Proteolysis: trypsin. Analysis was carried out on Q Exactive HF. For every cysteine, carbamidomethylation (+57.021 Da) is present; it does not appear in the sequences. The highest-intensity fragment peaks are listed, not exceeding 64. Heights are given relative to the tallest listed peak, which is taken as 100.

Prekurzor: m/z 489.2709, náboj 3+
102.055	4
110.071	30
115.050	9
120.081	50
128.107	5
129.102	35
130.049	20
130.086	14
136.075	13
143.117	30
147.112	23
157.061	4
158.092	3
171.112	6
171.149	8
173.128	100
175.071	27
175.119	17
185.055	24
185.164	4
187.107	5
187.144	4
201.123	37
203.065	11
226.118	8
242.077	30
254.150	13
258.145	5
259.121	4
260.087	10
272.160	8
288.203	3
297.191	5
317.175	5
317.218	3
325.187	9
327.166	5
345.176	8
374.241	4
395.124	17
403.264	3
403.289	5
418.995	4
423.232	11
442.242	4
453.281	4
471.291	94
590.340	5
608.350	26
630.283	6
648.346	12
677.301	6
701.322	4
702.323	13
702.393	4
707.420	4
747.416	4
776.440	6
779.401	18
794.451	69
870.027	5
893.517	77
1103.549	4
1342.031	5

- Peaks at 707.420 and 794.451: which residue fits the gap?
  Subtraction gives 87.031, which matches the residue mass of serine (S) (87.032).

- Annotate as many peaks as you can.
  110.071 immonium H | 129.102 y1-H2O | 130.086 y1-NH3 | 143.117 internal GI-CO | 147.112 y1 | 171.112 internal GI | 173.128 internal TV-CO | 175.071 a2 | 185.055 b2-H2O | 187.107 internal VS | 201.123 internal TV | 203.065 b2 | 226.118 internal PGA | 242.077 b3-H2O | 254.150 internal GIT-H2O | 258.145 internal SGI | 260.087 b3 | 272.160 internal GIT | 317.218 y3 | 325.187 internal PGAV | 374.241 y4 | 423.232 internal VSVH | 471.291 y5 | 608.350 y6 | 707.420 y7 | 776.440 y8-H2O | 794.451 y8 | 893.517 y9

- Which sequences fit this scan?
  #1 DSGITVVSVHPGAVK, 0.99

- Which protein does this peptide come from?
  Retinol dehydrogenase 12 (A0A3Q0KVF6), residues 226 to 240 (other genes whose proteins hold it: 1).

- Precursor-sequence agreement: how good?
  From the calculated m/z, 489.2718, an error of -1.9 ppm follows.

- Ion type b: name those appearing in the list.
  b2 and b3.